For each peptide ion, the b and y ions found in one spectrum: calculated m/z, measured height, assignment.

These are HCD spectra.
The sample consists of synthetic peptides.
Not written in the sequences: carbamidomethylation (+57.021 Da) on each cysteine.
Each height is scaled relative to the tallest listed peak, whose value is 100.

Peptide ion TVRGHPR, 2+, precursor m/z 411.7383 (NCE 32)
• 175.119: 48 y1
• 201.123: 21 b2
• 272.172: 46 y2
• 276.156: 3 b5²⁺
• 311.680: 12 y5²⁺
• 324.682: 3 b6²⁺
• 357.224: 12 b3
• 361.214: 11 y6²⁺
• 409.231: 11 y3
• 414.246: 8 b4
• 466.252: 60 y4
• 551.305: 100 b5
• 648.358: 12 b6

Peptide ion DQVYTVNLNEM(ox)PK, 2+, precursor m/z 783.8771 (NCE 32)
• 147.113: 1 y1
• 244.093: 100 b2
• 244.166: 8 y2
• 343.161: 27 b3
• 391.201: 7 y3
• 506.225: 2 b4
• 520.244: 4 y4
• 607.272: 1 b5
• 634.286: 7 y5
• 747.371: 5 y6
• 861.413: 18 y7
• 960.482: 11 y8
• 1061.530: 18 y9
• 1224.593: 20 y10
• 1323.661: 5 y11

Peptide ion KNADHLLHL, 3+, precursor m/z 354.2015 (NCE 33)
• 132.102: 32 y1
• 243.145: 1 b2
• 269.161: 100 y2
• 283.638: 9 b5²⁺
• 314.182: 4 b3
• 316.698: 18 y5²⁺
• 340.180: 4 b6²⁺
• 374.211: 9 y6²⁺
• 382.245: 29 y3
• 409.730: 8 y7²⁺
• 429.209: 15 b4
• 466.751: 4 y8²⁺
• 495.329: 16 y4
• 566.268: 26 b5
• 632.388: 9 y5
• 679.352: 11 b6
• 747.415: 8 y6
• 792.436: 6 b7
• 818.452: 1 y7

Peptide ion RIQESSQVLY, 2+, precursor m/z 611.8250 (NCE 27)
• 182.081: 14 y1
• 295.165: 25 y2
• 307.666: 2 b5²⁺
• 351.182: 2 b6²⁺
• 398.251: 3 b3
• 415.212: 10 b7²⁺
• 464.746: 18 b8²⁺
• 521.288: 2 b9²⁺
• 527.294: 4 b4
• 614.326: 6 b5
• 701.358: 4 b6
• 829.416: 66 b7
• 928.485: 100 b8
• 1041.569: 17 b9

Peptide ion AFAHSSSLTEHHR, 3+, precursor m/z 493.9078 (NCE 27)
• 156.593: 1 y2²⁺
• 175.119: 22 y1
• 219.113: 42 b2
• 225.122: 23 y3²⁺
• 289.643: 5 y4²⁺
• 290.150: 8 b3
• 312.178: 25 y2
• 340.167: 16 y5²⁺
• 396.709: 4 y6²⁺
• 427.209: 10 b4
• 440.225: 5 y7²⁺
• 449.237: 32 y3
• 451.722: 3 b9²⁺
• 483.741: 14 y8²⁺
• 514.241: 5 b5
• 527.257: 80 y9²⁺
• 578.279: 30 y4
• 584.773: 8 b11²⁺
• 595.787: 77 y10²⁺
• 601.273: 3 b6
• 631.305: 100 y11²⁺
• 653.302: 8 b12²⁺
• 679.327: 32 y5
• 688.305: 15 b7
• 704.839: 8 y12²⁺
• 792.411: 4 y6
• 801.389: 9 b8
• 879.443: 5 y7
• 902.437: 3 b9
• 966.475: 9 y8
• 1031.479: 7 b10
• 1053.507: 15 y9
• 1168.538: 3 b11

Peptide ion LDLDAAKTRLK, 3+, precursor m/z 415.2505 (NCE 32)
• 147.113: 16 y1
• 229.118: 75 b2
• 259.176: 1 y4²⁺
• 260.197: 6 y2
• 323.224: 7 y5²⁺
• 358.742: 12 y6²⁺
• 394.261: 51 y7²⁺
• 416.298: 9 y3
• 451.775: 63 y8²⁺
• 492.777: 4 b9²⁺
• 508.317: 44 y9²⁺
• 517.346: 76 y4
• 565.830: 100 y10²⁺
• 645.441: 68 y5
• 716.478: 71 y6
• 787.515: 51 y7
• 902.542: 62 y8

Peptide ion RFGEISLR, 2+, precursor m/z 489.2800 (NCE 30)
• 175.119: 100 y1
• 288.203: 4 y2
• 304.177: 2 b2
• 345.682: 3 b6²⁺
• 361.198: 2 b3
• 375.235: 5 y3
• 488.319: 41 y4
• 490.241: 46 b4
• 603.325: 25 b5
• 674.383: 36 y6
• 690.357: 54 b6
• 803.441: 43 b7
• 821.452: 72 y7

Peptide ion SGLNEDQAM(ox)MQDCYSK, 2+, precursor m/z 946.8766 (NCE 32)
• 147.113: 15 y1
• 234.145: 55 y2
• 258.145: 42 b3
• 372.188: 39 b4
• 397.208: 36 y3
• 501.230: 38 b5
• 557.239: 100 y4
• 616.257: 15 b6
• 672.266: 55 y5
• 800.324: 39 y6
• 1078.400: 62 y8
• 1149.437: 57 y9
• 1277.496: 13 y10
• 1392.523: 13 y11

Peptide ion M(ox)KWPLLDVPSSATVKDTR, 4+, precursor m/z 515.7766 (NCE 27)
• 276.138: 2 b2
• 276.167: 22 y2
• 280.138: 4 b4²⁺
• 336.681: 3 b5²⁺
• 354.524: 19 y10³⁺
• 360.206: 3 y6²⁺
• 387.547: 1 y11³⁺
• 391.194: 1 y3
• 393.223: 2 b6²⁺
• 395.725: 1 y7²⁺
• 439.241: 4 y8²⁺
• 450.736: 11 b7²⁺
• 462.217: 5 b3
• 482.757: 6 y9²⁺
• 500.270: 3 b8²⁺
• 519.289: 6 y4
• 531.283: 100 y10²⁺
• 559.270: 3 b4
• 580.817: 10 y11²⁺
• 618.357: 2 y5
• 638.331: 19 y12²⁺
• 672.354: 13 b5
• 694.873: 8 y13²⁺
• 719.405: 10 y6
• 785.438: 3 b6
• 790.442: 2 y7
• 877.474: 3 y8
• 900.465: 12 b7
• 964.506: 3 y9
• 999.533: 3 b8
• 1061.559: 3 y10

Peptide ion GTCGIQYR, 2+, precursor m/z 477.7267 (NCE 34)
• 159.076: 13 b2
• 175.119: 19 y1
• 290.166: 2 y4²⁺
• 319.107: 2 b3
• 338.182: 23 y2
• 376.129: 3 b4
• 398.692: 8 y6²⁺
• 449.216: 13 y7²⁺
• 466.241: 50 y3
• 579.325: 25 y4
• 636.346: 100 y5
• 796.377: 67 y6

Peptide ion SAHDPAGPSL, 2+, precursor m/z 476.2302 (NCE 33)
• 110.071: 7 Imm-H
• 132.102: 18 y1
• 219.134: 7 y2
• 296.135: 16 b3
• 316.187: 21 y3
• 318.640: 2 b7²⁺
• 367.167: 9 b8²⁺
• 373.208: 6 y4
• 410.683: 4 b9²⁺
• 411.162: 77 b4
• 508.215: 9 b5
• 541.298: 2 y6
• 579.252: 24 b6
• 636.274: 100 b7
• 733.326: 1 b8
• 820.358: 9 b9

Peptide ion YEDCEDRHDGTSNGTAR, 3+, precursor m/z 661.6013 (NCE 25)
• 175.119: 4 y1
• 293.113: 26 b2
• 404.225: 3 y4
• 408.140: 9 b3
• 439.702: 1 y9²⁺
• 508.231: 5 y10²⁺
• 518.268: 4 y5
• 553.204: 11 b8²⁺
• 568.171: 3 b4
• 586.282: 25 y11²⁺
• 605.300: 12 y6
• 610.717: 33 b9²⁺
• 639.228: 6 b10²⁺
• 643.795: 12 y12²⁺
• 689.752: 12 b11²⁺
• 697.213: 2 b5
• 706.348: 3 y7
• 708.317: 8 y13²⁺
• 733.268: 3 b12²⁺
• 763.369: 26 y8
• 788.332: 26 y14²⁺
• 790.289: 3 b13²⁺
• 812.240: 7 b6
• 818.800: 2 b14²⁺
• 845.845: 100 y15²⁺
• 869.324: 1 b15²⁺
• 878.396: 10 y9
• 904.842: 2 b16²⁺
• 910.367: 22 y16²⁺
• 968.341: 3 b7
• 1015.455: 1 y10